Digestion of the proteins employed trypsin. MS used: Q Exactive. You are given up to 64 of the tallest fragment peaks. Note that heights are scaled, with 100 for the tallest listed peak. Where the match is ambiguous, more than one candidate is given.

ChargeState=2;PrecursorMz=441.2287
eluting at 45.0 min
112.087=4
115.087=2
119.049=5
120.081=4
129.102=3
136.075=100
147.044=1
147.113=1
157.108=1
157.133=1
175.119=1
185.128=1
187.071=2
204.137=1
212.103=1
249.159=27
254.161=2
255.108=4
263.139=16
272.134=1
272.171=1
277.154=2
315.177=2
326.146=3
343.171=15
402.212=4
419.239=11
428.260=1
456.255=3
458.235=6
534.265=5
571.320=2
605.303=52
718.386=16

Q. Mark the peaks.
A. y2+ = 263.139 | y3+ = 419.239 | y4+ = 534.265 | y5+ = 605.303 | y6+ = 718.386 | b2+ = 277.154 | y3-NH3+ = 402.212 | a2+ = 249.159 | int. LA-CO = 157.133 | int. LA = 185.128 | int. AD = 187.071 | int. RP = 254.161 | int. DR = 272.134 | int. ADR = 343.171 | int. LADR = 456.255 | immonium R-NH3 = 112.087 | immonium F = 120.081 | immonium Y = 136.075

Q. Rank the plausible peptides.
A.
1. YLADRPF, 0.99